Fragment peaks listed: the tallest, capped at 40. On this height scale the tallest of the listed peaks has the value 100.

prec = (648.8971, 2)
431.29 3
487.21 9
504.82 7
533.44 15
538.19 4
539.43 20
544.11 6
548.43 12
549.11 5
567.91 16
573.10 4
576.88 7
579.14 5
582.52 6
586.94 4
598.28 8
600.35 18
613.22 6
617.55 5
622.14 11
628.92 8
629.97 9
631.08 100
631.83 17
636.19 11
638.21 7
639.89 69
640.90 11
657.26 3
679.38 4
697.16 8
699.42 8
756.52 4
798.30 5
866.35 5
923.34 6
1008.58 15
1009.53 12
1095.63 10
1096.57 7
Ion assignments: y4 487.21, y9++ 504.82, y10-H2O++ 539.43, y10++ 548.43, b6 598.28, y5 600.35, precursor-H2O++ 639.89, b7-H2O 679.38, b7 697.16, y6 699.42, b9 923.34, y9 1008.58, y9 isotope 1009.53, y10 1095.63, y10 isotope 1096.57
Leading candidate: [+57.0215]-GSSPIVVLLNLK
Confidence: 0.70
Other possibilities: other - 0.30
Precursor neutral mass: 1295.780 Da

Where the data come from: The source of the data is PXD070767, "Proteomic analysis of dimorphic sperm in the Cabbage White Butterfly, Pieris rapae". The specimen is from Pieris rapae rapae. Sample conditions: health: wild-caught adult male. Proteolysis was carried out with trypsin. Fragmentation: CID; instrument: Orbitrap Fusion Lumos. Fragment masses are of low resolution, good to about 0.5 m/z.